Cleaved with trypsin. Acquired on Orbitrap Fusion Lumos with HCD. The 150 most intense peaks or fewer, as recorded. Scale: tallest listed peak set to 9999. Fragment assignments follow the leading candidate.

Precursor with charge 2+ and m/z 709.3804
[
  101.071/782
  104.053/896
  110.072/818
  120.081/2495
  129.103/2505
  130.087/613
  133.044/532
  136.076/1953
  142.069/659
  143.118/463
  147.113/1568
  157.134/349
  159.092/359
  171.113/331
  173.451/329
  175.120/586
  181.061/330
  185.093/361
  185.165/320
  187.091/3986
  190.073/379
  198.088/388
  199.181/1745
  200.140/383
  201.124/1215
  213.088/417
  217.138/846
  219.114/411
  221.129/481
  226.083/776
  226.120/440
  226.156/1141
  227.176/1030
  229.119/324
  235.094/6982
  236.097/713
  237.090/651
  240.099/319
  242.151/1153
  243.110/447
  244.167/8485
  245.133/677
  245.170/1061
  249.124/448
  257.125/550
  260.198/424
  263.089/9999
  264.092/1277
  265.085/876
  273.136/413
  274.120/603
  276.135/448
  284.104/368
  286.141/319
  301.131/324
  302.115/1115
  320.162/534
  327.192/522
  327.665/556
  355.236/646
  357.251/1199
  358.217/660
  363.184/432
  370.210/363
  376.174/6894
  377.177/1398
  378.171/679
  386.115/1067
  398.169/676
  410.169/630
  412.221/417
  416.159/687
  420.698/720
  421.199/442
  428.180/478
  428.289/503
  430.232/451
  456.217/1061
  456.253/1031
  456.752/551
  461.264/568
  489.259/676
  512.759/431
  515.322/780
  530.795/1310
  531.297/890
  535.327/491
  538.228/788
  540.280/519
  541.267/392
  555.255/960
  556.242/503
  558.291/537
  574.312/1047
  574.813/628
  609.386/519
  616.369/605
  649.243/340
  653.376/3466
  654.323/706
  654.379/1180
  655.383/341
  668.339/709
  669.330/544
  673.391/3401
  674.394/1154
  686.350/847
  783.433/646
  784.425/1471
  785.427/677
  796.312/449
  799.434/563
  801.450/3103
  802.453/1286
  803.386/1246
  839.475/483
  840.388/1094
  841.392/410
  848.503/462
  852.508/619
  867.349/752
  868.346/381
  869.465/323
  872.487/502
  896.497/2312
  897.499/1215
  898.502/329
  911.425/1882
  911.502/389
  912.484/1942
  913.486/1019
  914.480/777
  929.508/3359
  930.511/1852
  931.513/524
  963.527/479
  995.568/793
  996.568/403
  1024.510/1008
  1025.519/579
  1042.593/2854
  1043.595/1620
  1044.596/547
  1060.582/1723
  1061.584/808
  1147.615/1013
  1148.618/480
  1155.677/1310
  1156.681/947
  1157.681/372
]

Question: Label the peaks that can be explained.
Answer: {"147.113": "y1 +K", "244.167": "y2 +P", "357.251": "y3 +L", "428.289": "y4 +A", "515.322": "y5 +S", "616.369": "y6 +T", "673.391": "y7 +G", "801.450": "y8 +Q", "929.508": "y9 +Q", "1042.593": "y10 +L", "1155.677": "y11 +L", "263.089": "b2 +MM", "376.174": "b3 +L", "489.259": "b4 +L", "129.103": "y1-H2O", "130.087": "y1-NH3", "226.156": "y2-H2O", "783.433": "y8-H2O", "784.425": "y8-NH3", "911.502": "y9-H2O", "912.484": "y9-NH3", "456.253": "y9-H2O 2+", "235.094": "a2", "461.264": "a4", "199.181": "internal-LL-CO", "217.138": "internal-ML-CO", "227.176": "internal-LL", "242.151": "internal-LQ", "245.133": "internal-ML", "257.125": "internal-QQ", "355.236": "internal-LLQ", "358.217": "internal-MLL", "370.210": "internal-LQQ", "101.071": "Q immonium", "104.053": "M immonium", "236.097": "a2 isotope", "245.170": "y2 isotope", "264.092": "b2 isotope", "377.177": "b3 isotope", "456.752": "y9-H2O 2+ isotope", "674.394": "y7 isotope", "785.427": "y8-NH3 isotope", "802.453": "y8 isotope", "913.486": "y9-NH3 isotope", "930.511": "y9 isotope", "931.513": "y9 2nd isotope", "1043.595": "y10 isotope", "1044.596": "y10 2nd isotope", "1156.681": "y11 isotope", "1157.681": "y11 2nd isotope"}

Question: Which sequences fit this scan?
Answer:
- MMLLQQGTSALPK: 99%

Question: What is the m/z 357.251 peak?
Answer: The peak at m/z 357.251 is the ion y3, which here means the last 3 residues (LPK), charge 1+.

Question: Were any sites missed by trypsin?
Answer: Missed cleavages: none.

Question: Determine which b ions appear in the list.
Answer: b2, b3 and b4.

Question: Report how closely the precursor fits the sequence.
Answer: Using the theoretical m/z of 709.3807, one obtains an error of -0.5 ppm.